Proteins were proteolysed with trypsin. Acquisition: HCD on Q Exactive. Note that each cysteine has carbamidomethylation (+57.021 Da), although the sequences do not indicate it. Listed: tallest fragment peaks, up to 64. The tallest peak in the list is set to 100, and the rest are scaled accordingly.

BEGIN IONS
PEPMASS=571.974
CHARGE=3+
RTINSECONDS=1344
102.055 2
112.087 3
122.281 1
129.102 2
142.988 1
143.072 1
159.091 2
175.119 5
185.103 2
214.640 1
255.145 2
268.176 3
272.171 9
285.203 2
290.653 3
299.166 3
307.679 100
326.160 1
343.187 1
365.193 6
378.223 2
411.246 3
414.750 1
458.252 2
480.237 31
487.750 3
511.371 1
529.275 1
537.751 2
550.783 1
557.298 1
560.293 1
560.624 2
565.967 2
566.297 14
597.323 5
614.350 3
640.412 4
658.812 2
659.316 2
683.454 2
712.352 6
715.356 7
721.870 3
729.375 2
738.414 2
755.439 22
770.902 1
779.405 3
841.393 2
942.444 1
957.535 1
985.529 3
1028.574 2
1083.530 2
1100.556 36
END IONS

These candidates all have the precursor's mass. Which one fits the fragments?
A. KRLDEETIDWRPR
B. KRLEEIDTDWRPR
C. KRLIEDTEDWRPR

Answer: C (KRLIEDTEDWRPR). Matched b and y ions: 14 for A, 14 for B and 20 for C.

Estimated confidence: 0.99
Annotated peaks: 102.055 [immonium E], 112.087 [immonium R-NH3], 159.091 [immonium W], 175.119 [y1], 214.640 [y3²⁺], 255.145 [y2-NH3], 268.176 [b2-NH3], 272.171 [y2], 285.203 [b2], 299.166 [y4-NH3²⁺], 307.679 [y4²⁺], 343.187 [int. WR], 365.193 [y5²⁺], 378.223 [b6²⁺], 411.246 [y3-NH3], 480.237 [y7²⁺], 511.371 [b4], 529.275 [y12³⁺], 537.751 [y8²⁺], 550.783 [b9²⁺], 565.967 [p-H2O³⁺], 566.297 [p-NH3³⁺], 597.323 [y4-NH3], 614.350 [y4], 640.412 [b5], 658.812 [y10²⁺], 659.316 [y10²⁺ isotope], 712.352 [y5-NH3], 715.356 [y11²⁺], 721.870 [b11²⁺], 729.375 [y5], 738.414 [b6-NH3], 755.439 [b6], 841.393 [y6-NH3], 942.444 [y7-NH3], 957.535 [a8], 985.529 [b8], 1083.530 [b9-NH3], 1100.556 [b9]